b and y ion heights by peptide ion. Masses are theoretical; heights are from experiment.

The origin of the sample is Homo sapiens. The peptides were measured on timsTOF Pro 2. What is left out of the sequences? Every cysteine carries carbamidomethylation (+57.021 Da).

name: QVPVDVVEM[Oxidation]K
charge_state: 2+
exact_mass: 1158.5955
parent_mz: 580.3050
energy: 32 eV
mz: [228.134, 294.148, 423.191, 522.259, 621.328, 736.355, 835.423, 932.476, 1013.497, 1031.544]
I: [12, 22, 34, 34, 26, 33, 20, 100, 28, 25]
ann: ["b2", "y2", "y3", "y4", "y5", "y6", "y7", "y8", "b9", "y9"]

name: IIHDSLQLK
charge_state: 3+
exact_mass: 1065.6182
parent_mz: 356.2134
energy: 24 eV
mz: [364.234, 388.255, 420.732, 479.261, 501.340, 566.293, 588.372, 703.398, 840.457]
I: [100, 32, 77, 49, 44, 42, 86, 45, 14]
ann: ["b3", "y3", "y7^2+", "b4", "y4", "b5", "y5", "y6", "y7"]

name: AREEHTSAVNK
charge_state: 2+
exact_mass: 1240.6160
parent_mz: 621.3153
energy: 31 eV
mz: [357.188, 360.224, 431.261, 486.231, 518.293, 724.337, 756.400, 981.475]
I: [23, 100, 47, 47, 60, 66, 53, 85]
ann: ["b3", "y3", "y4", "b4", "y5", "b6", "y7", "b9"]

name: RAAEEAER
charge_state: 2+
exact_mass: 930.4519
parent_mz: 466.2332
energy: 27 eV
mz: [299.183, 375.199, 428.225, 504.241, 557.268, 628.305, 704.321, 757.348, 775.358]
I: [76, 98, 80, 48, 66, 100, 80, 22, 50]
ann: ["b3", "y3", "b4", "y4", "b5", "b6", "y6", "b7", "y7"]

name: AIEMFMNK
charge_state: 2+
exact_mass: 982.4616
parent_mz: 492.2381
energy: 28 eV
mz: [261.156, 314.171, 392.196, 445.212, 539.265, 670.305, 799.348, 912.432]
I: [42, 25, 89, 29, 55, 67, 100, 14]
ann: ["y2", "b3", "y3", "b4", "y4", "y5", "y6", "y7"]

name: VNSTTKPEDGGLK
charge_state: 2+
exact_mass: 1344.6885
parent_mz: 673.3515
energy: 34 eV
mz: [301.151, 317.218, 374.240, 402.198, 489.267, 503.246, 631.341, 715.362, 843.457, 857.436, 944.505, 972.463, 1086.506, 1132.584, 1199.590]
I: [34, 17, 57, 46, 68, 17, 37, 100, 17, 85, 15, 37, 43, 17, 38]
ann: ["b3", "y3", "y4", "b4", "y5", "b5", "b6", "y7", "y8", "b8", "y9", "b9", "b11", "y11", "b12"]

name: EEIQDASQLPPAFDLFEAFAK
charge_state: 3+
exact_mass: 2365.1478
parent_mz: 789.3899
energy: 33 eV
mz: [365.218, 436.255, 565.298, 615.262, 628.322, 676.848, 686.299, 712.366, 733.390, 773.331, 876.454, 901.390, 940.477, 1014.474]
I: [41, 64, 52, 27, 97, 100, 15, 26, 58, 26, 14, 30, 42, 53]
ann: ["y3", "y4", "y5", "b5", "y11^2+", "y12^2+", "b6", "y6", "y13^2+", "b7", "y16^2+", "b8", "y8", "b9"]

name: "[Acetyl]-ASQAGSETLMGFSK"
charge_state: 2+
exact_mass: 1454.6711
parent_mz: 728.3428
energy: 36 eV
mz: [329.146, 400.183, 457.204, 544.236, 774.326, 912.450, 999.482, 1056.503, 1127.540]
I: [100, 39, 82, 44, 38, 90, 43, 62, 71]
ann: ["b3", "b4", "b5", "b6", "b8", "y8", "y9", "y10", "y11"]

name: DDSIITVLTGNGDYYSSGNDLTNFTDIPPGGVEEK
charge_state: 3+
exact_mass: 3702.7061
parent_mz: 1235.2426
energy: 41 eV
mz: [231.061, 318.093, 463.253, 544.261, 618.309, 645.309, 715.362, 744.377, 812.415, 857.461, 958.509, 1015.531, 1141.573, 1186.595, 1259.566]
I: [93, 33, 30, 51, 36, 44, 11, 50, 76, 100, 12, 36, 11, 32, 56]
ann: ["b2", "b3", "y9^2+", "b5", "y6", "b6", "y7", "b7", "y8", "b8", "b9", "b10", "y11", "b12", "y23^2+"]

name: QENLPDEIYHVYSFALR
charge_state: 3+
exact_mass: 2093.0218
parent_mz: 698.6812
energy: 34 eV
mz: [258.108, 359.240, 372.151, 485.235, 496.769, 506.309, 578.301, 593.341, 634.843, 697.315, 699.364, 756.404, 756.878, 805.404, 855.472, 861.946, 918.968, 939.442, 992.531, 1155.595, 1268.679]
I: [39, 34, 84, 41, 38, 33, 30, 7, 36, 35, 38, 17, 21, 100, 31, 30, 29, 7, 20, 15, 7]
ann: ["b2", "y3", "b3", "b4", "y8^2+", "y4", "y9^2+", "y5", "y10^2+", "b6", "y11^2+", "y6", "y12^2+", "y13^2+", "y7", "y14^2+", "y15^2+", "b8", "y8", "y9", "y10"]

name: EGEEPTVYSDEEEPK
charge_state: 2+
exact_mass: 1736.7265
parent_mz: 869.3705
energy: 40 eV
mz: [244.166, 316.114, 373.208, 445.157, 502.251, 542.209, 631.293, 643.257, 742.325, 746.320, 833.352, 905.389, 992.421, 996.416, 1095.484, 1293.584]
I: [100, 62, 34, 52, 50, 30, 13, 63, 41, 10, 10, 24, 23, 40, 11, 22]
ann: ["y2", "b3", "y3", "b4", "y4", "b5", "y5", "b6", "b7", "y6", "y7", "b8", "b9", "y8", "y9", "y11"]

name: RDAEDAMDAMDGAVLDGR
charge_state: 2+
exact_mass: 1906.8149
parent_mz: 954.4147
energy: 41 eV
mz: [232.140, 460.251, 472.215, 587.242, 687.378, 904.346]
I: [62, 40, 45, 40, 100, 51]
ann: ["y2", "y4", "b4", "b5", "y7", "b8"]